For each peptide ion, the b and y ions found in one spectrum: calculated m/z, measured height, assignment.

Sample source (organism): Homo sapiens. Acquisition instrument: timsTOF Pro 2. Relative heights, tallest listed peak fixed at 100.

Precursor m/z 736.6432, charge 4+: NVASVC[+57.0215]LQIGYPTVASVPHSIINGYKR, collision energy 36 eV
432.259	34	y7^2
466.277	50	y3
471.256	8	b5
475.775	24	y8^2
523.299	35	y4
544.304	44	y9^2
592.830	63	y10^2
631.287	8	b6
637.342	8	y5
642.365	18	y11^2
721.399	100	y13^2
744.371	8	b7
750.426	8	y6
770.933	39	y14^2
821.457	40	y15^2
863.510	15	y7
869.984	40	y16^2
872.429	41	b8
950.542	9	y8
951.515	19	y17^2
980.026	16	y18^2
985.514	31	b9
1036.568	18	y19^2
1042.535	28	b10
1087.601	8	y9
1100.597	24	y20^2
1157.139	8	y21^2
1184.653	63	y10
1370.754	24	y12
1641.907	8	y15

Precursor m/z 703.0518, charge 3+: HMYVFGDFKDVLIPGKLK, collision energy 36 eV
269.107	28	b2
432.170	29	b3
531.238	34	b4
542.366	64	y5
555.866	57	y10^2
620.776	96	b10^2
670.311	16	b11^2
678.307	63	b5
735.328	30	b6
768.534	29	y7
788.958	100	y14^2
850.355	14	b7
982.630	43	y9
985.545	63	y17^2

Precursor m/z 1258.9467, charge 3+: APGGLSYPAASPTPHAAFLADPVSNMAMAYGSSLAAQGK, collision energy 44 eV
332.193	19	y3
396.224	96	b5
483.256	75	b6
587.351	19	y6
646.320	21	b7
972.479	19	b11
996.994	46	b21^2
1254.604	21	y25^2
1254.615	48	y13
1261.113	44	b26^2
1296.631	42	b27^2
1353.654	100	y27^2
1362.151	46	b28^2
1397.670	52	b29^2
1565.260	73	y32^2

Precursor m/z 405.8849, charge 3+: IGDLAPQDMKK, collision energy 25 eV
286.140	62	b3
373.697	92	y6^2
521.275	55	y4
649.334	23	y5
695.372	100	b7
746.387	19	y6
817.424	77	y7

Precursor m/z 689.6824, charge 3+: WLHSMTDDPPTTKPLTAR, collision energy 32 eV
343.221	9	y6^2
347.204	13	y3
393.745	6	y7^2
437.230	3	b3
444.269	12	y8^2
492.795	25	y9^2
493.705	10	b8^2
524.262	20	b4
541.322	100	y10^2
542.232	7	b9^2
557.341	15	y5
590.758	11	b10^2
598.835	10	y11^2
655.302	6	b5
656.349	13	y12^2
685.436	6	y6
691.806	18	b12^2
706.873	16	y13^2
772.393	7	y14^2
786.483	10	y7
815.909	13	y15^2
871.377	6	b7
884.438	10	y16^2
887.531	12	y8
940.980	13	y17^2
984.584	10	y9
986.404	17	b8
1081.636	9	y10
1083.456	10	b9

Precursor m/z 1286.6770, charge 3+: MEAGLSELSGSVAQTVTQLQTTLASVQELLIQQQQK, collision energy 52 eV
531.289	63	y4
659.347	58	y5
772.431	32	y6
885.515	71	y7
998.599	61	y8
1127.642	63	y9
1255.700	71	y10
1354.769	55	y11
1512.838	100	y13

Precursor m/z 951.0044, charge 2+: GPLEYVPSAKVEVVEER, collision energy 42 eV
268.166	56	b3
397.208	49	b4
532.273	31	y4
560.271	16	b5
631.341	30	y5
659.340	39	b6
756.393	41	b7
760.384	100	y6
859.452	31	y7
1242.669	34	y11
1341.737	39	y12

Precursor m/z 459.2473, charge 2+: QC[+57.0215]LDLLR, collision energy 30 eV
288.203	41	y2
289.096	15	b2
401.287	100	y3
516.314	80	y4
629.398	58	y5
789.429	27	y6

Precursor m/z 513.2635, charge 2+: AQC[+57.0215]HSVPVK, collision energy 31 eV
343.234	70	y3
360.134	74	b3
497.193	43	b4
529.334	26	y5
584.225	100	b5
683.293	13	b6
826.424	29	y7

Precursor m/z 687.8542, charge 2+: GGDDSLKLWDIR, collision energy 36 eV
288.203	100	y2
345.104	19	b4
403.230	84	y3
432.136	21	b5
545.220	35	b6
589.309	60	y4
673.315	51	b7
702.393	88	y5
786.399	18	b8
830.488	84	y6
943.572	35	y7
1087.505	63	b10
1200.589	19	b11